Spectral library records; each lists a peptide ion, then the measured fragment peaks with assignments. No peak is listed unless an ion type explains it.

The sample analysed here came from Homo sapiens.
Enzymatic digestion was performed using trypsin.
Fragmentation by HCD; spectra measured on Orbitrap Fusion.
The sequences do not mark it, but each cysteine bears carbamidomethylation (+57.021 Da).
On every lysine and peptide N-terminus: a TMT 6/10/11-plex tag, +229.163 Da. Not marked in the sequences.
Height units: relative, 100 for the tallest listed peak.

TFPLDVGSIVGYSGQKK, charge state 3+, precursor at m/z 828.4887
136.076 19 imm(Y)
230.170 100 whole tag
331.218 34 b1
376.276 51 y1
478.286 70 b2
613.370 26 y7++
662.907 22 y8++
803.450 67 b5
841.006 42 y12++
918.617 22 y4
1003.590 59 y15++
1005.646 30 y5
1028.565 18 b8-H2O
1046.575 27 b8
1077.121 22 y16++
1168.713 26 y6
1225.730 62 y7
1324.792 29 y8
Confidence in the match: almost certain

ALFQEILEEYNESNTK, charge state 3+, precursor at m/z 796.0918
136.076 18 imm(Y)
230.170 16 whole tag
243.134 14 EI internal
244.093 8 NE internal
259.093 9 EE internal
376.276 40 y1
414.292 12 b2
477.324 19 y2
561.361 15 b3
591.367 24 y3
678.399 45 y4
689.419 19 b4
790.465 8 a5
807.442 18 y5
818.462 100 b5
904.458 11 y6-NH3
921.484 30 y6
931.547 70 b6
1044.630 29 b7
1084.555 14 y7
1173.671 20 b8
1213.588 8 y8
1302.714 18 b9
1325.609 7 y9-NH3
1342.633 7 y9
Confidence in the match: almost certain